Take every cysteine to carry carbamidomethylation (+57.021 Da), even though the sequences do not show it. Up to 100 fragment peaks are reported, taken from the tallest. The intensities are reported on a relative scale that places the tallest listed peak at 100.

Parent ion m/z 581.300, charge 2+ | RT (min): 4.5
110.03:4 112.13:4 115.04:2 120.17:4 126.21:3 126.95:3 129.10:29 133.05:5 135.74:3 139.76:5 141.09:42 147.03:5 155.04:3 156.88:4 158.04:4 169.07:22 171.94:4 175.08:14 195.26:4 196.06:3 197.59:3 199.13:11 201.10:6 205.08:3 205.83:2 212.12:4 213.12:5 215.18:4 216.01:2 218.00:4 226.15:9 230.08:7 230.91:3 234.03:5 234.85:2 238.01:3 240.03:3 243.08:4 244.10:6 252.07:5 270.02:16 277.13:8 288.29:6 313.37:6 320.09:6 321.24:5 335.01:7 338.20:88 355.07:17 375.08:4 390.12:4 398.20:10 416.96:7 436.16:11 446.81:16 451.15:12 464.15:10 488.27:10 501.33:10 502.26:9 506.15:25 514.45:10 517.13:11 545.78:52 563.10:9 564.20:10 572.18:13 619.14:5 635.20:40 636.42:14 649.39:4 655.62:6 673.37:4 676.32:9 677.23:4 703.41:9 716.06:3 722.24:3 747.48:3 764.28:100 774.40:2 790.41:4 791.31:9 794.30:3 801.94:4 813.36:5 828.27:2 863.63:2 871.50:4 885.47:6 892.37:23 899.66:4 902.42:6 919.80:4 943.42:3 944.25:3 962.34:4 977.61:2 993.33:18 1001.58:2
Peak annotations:
175.08 y_1
375.08 y_3
506.15 y_4
635.20 y_5
764.28 y_6
892.37 y_7
446.81 y_7(2+)
993.33 y_8
545.78 y_9(2+)
169.07 b_2
270.02 b_3
398.20 b_4
252.07 b_3-18
141.09 a_2
488.27 y_4-18 or y_8-18(2+)
572.18 prec-18(2+)
Peptide: APTKEEMSLR
Assignment confidence: near certain
Could also be: -
Mods: none
Calculated mass: 1160.5860 Da
Bond coverage: 8 of 9
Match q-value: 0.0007
Precursor neutral mass: 1160.585 Da

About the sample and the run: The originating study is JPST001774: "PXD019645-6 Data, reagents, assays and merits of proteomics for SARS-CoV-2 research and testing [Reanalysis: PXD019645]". The digesting enzyme was trypsin. For these measurements the instrument was Orbitrap Fusion Lumos. Fragment m/z values are accurate only to about 0.5.